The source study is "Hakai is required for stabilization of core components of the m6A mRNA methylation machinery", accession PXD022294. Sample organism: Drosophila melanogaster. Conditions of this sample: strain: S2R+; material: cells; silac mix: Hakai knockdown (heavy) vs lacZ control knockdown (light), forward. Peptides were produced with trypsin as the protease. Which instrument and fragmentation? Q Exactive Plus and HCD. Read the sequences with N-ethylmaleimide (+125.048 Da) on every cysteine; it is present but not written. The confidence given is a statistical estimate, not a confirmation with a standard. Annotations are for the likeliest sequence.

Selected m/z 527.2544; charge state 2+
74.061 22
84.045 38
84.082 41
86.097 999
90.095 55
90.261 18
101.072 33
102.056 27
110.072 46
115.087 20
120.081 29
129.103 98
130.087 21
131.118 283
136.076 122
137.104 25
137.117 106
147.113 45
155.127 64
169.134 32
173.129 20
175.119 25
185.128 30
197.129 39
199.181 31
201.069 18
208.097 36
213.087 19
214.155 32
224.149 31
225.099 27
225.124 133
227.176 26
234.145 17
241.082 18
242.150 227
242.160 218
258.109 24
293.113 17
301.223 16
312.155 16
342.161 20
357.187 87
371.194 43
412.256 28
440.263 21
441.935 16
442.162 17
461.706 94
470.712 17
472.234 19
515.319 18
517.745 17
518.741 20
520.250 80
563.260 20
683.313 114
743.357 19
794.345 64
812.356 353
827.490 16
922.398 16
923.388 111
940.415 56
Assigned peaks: [(155.127, "y(1)"), (242.160, "y(2)"), (357.187, "y(3)"), (520.250, "y(4)"), (683.313, "y(5)"), (342.161, "y(5)²⁺"), (940.415, "y(7)"), (470.712, "y(7)²⁺"), (242.150, "b(2)"), (371.194, "b(3)"), (137.117, "y(1)-H2O"), (224.149, "y(2)-H2O"), (922.398, "y(7)-H2O"), (923.388, "y(7)-NH3"), (461.706, "y(7)-H2O²⁺"), (225.124, "b(2)-NH3"), (214.155, "a(2)"), (518.741, "p-NH3²⁺"), (258.109, "QE internal"), (293.113, "EY internal"), (442.162, "YYD internal"), (84.045, "E-H2O immonium"), (86.097, "L/I immonium"), (101.072, "Q immonium"), (102.056, "E immonium"), (136.076, "Y immonium")]
Putative peptide: LQEYYDSK[Label:13C(6)15N(2)] [0.99]
Modified residues: a heavy SILAC label on K8
Calculated mass: 1052.4906 Da
Mass error: +3.5 ppm
Intensity explained: 62%
Backbone bonds with an ion: 7 of 7
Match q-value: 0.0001
Protein match: Glucose-6-phosphate isomerase (Pgi, P52029)
Residues whose order the peaks leave open: none